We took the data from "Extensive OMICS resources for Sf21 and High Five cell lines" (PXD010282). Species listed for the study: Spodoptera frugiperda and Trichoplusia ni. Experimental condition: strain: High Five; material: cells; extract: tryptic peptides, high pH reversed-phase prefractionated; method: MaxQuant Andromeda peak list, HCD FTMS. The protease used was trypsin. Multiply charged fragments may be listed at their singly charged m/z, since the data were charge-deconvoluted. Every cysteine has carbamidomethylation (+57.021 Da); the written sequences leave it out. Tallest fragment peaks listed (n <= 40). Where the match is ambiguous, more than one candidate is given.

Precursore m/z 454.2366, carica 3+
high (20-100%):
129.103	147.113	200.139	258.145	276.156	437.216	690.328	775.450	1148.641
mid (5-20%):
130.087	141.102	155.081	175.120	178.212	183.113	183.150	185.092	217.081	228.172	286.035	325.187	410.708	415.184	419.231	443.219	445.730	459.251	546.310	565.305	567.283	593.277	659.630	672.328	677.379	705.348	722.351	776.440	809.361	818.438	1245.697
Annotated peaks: y1+ at 147.113 | y2+ at 276.156 | y5+ at 593.277 | y6+ at 690.328 | y7+ at 818.438 | y8++ at 459.251 | y10++ at 567.283 | y1-H2O+ at 129.103 | y1-NH3+ at 130.087 | y2-H2O+ at 258.145 | y6-H2O+ at 672.328 | a2+ at 200.139 | int(TD) at 217.081 | int(VK) at 228.172 | int(PTTD) at 415.184
Putative peptide: NLTDVKPTTDEK (0.99)
Chemical formula: C57H97N15O23; Calculated mass: 1359.6882 Da; Matched intensity: 62%; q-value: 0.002; Organism: Trichoplusia ni; Neutral mass: 1359.688 Da